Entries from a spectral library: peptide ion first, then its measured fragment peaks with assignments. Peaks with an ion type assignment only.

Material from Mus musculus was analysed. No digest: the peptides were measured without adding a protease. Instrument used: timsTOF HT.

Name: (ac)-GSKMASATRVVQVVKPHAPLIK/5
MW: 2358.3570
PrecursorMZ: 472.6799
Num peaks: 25
235.669 11 y4²⁺
260.194 21 y2
297.159 10 b3-H2O
324.225 10 internal PLI
373.281 9 y3
388.243 39 y7²⁺
428.194 21 b4-H2O
446.202 22 b4
452.289 21 y8²⁺
466.737 14 b9²⁺
470.335 100 y4
516.293 16 internal PHAPL
517.244 16 b5
541.370 19 y5
551.364 8 y10²⁺
556.792 8 b11-H2O²⁺
565.803 53 b11²⁺
607.004 24 b17³⁺
615.048 15 y17³⁺
629.377 9 internal PHAPLI
629.831 8 b12²⁺
630.329 9 b12²⁺ M+1
775.484 43 y7
841.484 9 b16²⁺
878.539 8 y16²⁺
Estimated confidence: 0.99

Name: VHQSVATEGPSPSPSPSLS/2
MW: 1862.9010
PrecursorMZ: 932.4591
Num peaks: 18
403.217 66 y4
533.282 36 b5-H2O
587.303 46 y6
622.326 50 b6
674.331 20 y7
705.361 28 b7-H2O
771.384 100 y8
823.390 19 b17²⁺
852.426 38 b8
870.926 50 b18-H2O²⁺
879.937 68 b18²⁺
909.443 44 b9
923.451 27 precursor-H2O²⁺
923.956 74 precursor-NH3²⁺
1012.491 34 y11
1093.523 84 b11
1277.602 59 b13
1461.675 25 b15
Estimated confidence: 0.99

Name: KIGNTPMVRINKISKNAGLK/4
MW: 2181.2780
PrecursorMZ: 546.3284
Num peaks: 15
388.256 24 y4
415.753 33 y8²⁺
502.302 22 y5
514.307 24 b5
541.825 25 precursor-H2O⁴⁺
542.070 39 precursor-NH3⁴⁺
557.002 26 y15³⁺
641.705 29 b18³⁺
647.709 31 y18³⁺
676.894 25 b12²⁺
685.399 44 y19³⁺
717.426 96 y7
720.952 29 y13²⁺
835.000 100 y15²⁺
885.538 22 y16²⁺
Estimated confidence: 0.99

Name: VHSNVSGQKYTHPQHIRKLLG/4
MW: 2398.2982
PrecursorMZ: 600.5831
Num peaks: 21
237.134 32 b2
324.164 10 b3
339.140 8 internal HSN
402.175 8 internal YTH
438.207 15 b4
482.807 7 y8²⁺
531.334 61 y9²⁺
575.815 48 y20⁴⁺
576.066 100 y20⁴⁺ M+1
596.081 15 precursor-H2O⁴⁺
596.331 43 precursor-NH3⁴⁺
596.582 24 precursor-NH3⁴⁺ M+1
621.680 10 y16³⁺
669.835 12 b12²⁺
721.724 22 y19³⁺
722.065 49 y19³⁺ M+1
731.920 17 y12²⁺
809.396 9 b8
836.544 19 y7
888.505 17 y15²⁺
932.021 16 y16²⁺
Estimated confidence: 0.99

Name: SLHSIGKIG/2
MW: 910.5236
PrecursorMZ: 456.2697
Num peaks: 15
317.222 9 y3
320.175 13 b3-H2O
338.181 24 b3
356.209 100 y7²⁺
374.241 18 y4
386.239 13 internal SIGK
407.207 11 b4-H2O
412.758 10 y8²⁺
418.758 14 b8²⁺
425.215 35 b4
538.295 16 b5
574.353 8 y6
595.315 9 b6
711.408 16 y7
723.412 25 b7
Estimated confidence: 0.99